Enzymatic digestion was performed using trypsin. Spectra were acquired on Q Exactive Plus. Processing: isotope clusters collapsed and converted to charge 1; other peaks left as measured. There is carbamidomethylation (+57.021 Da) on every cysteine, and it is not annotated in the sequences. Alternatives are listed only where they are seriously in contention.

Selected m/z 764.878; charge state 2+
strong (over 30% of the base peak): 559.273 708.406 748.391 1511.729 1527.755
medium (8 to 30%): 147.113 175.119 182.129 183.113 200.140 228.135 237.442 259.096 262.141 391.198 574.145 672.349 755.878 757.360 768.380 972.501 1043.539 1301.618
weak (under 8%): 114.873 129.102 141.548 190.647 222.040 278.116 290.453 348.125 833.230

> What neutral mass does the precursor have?
Mass (neutral) 1527.741 Da, computed as (m/z − 1.00728) × 2.

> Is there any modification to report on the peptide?
None.

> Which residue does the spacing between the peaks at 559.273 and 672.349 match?
The difference is 113.076, which corresponds to leucine or isoleucine (L/I), residue mass 113.084.

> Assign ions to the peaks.
- y1 +K, 147.113
- y2 +D, 262.141
- y5 +PAE, 559.273
- y6 +L, 672.349
- y9 +GDK, 972.501
- y10 +A, 1043.539
- y12 +EE, 1301.618
- b2 +QV, 228.135
- y1-H2O, 129.102
- a2, 200.140
- precursor-H2O++, 755.878

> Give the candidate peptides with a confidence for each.
QVEEAGDKLPAEDK [0.99]

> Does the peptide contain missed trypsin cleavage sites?
Cleavage was missed after K8, for a total of 1.